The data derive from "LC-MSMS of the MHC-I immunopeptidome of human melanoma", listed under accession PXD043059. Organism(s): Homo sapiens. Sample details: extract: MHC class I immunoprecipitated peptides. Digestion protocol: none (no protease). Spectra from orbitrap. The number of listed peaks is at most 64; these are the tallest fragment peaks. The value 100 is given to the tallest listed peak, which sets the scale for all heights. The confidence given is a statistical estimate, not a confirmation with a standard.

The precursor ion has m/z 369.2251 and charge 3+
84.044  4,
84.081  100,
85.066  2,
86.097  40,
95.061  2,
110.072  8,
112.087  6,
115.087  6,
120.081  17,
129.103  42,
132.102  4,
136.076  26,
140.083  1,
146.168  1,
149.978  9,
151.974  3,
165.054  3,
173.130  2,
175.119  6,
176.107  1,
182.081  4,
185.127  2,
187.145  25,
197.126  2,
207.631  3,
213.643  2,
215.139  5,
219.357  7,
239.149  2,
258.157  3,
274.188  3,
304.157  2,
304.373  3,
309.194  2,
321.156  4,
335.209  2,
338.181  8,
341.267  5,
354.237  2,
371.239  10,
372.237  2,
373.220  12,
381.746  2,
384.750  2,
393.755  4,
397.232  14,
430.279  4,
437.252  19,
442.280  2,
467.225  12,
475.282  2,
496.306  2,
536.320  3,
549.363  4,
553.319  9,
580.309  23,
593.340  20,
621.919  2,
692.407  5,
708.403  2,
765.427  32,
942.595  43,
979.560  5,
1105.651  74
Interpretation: RTRVGVVRY (prob. 0.99)
Mods: none; Precursor mass error: +1.7 ppm; Backbone bonds with an ion: 8 of 8; Precursor neutral mass: 1104.653 Da; Stretches of unproven order: none
Interpreted peaks:
mz,ion
112.09,imm. R-NH3
136.08,imm. Y
182.08,y1
207.63,b3++
258.16,b2
321.16,y2-NH3
335.21,b6++
338.18,y2
384.75,b7++
397.23,b3-NH3
437.25,y3
475.28,y8++
496.31,b4-NH3
536.32,y4
553.32,b5-NH3
593.34,y5
692.41,y6
1105.65,precursor